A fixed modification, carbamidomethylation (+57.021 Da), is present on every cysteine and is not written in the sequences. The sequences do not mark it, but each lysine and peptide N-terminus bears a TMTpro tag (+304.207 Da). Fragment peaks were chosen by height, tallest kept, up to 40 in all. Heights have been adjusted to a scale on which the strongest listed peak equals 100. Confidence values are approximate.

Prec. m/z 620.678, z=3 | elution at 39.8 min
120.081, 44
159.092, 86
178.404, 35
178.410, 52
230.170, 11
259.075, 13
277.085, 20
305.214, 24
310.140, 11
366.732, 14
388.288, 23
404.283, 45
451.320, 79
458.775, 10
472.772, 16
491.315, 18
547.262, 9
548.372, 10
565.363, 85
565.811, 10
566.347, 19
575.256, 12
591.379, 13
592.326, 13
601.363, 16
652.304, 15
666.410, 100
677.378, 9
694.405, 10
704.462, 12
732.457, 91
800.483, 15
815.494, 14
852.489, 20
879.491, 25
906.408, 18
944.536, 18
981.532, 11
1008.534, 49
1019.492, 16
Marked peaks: 451.320: y1 +K | 565.363: y2 +N | 666.410: y3 +T | 852.489: y4 +W | 981.532: y5 +E | 404.283: b1 +V | 491.315: b2 +S | 732.457: b4 +QL | 879.491: b5 +M(+15.99) | 1008.534: b6 +E | 601.363: b3-18 | 815.494: b5-64 | 944.536: b6-64 | 591.379: a3 | 704.462: a4 | 259.075: int(M(+15.99)E-18) | 277.085: int(M(+15.99)E) | 159.092: imm. W | 305.214: whole tag
Sequence: VSQLM(+15.99)EWTNK
Posterior probability: 0.99
Mods: oxidation on M5
Monoisotopic mass: 1859.0108 Da
Share of listed intensity explained: 67%
Cleavages seen: 8 of 9
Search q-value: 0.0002
Organism: Homo sapiens
Residues whose order the peaks leave open: Q3-L4

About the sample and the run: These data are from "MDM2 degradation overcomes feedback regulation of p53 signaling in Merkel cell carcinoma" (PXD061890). This one is from Homo sapiens. The protease used was trypsin. The instrument was Orbitrap Fusion Lumos, and the fragmentation method was HCD.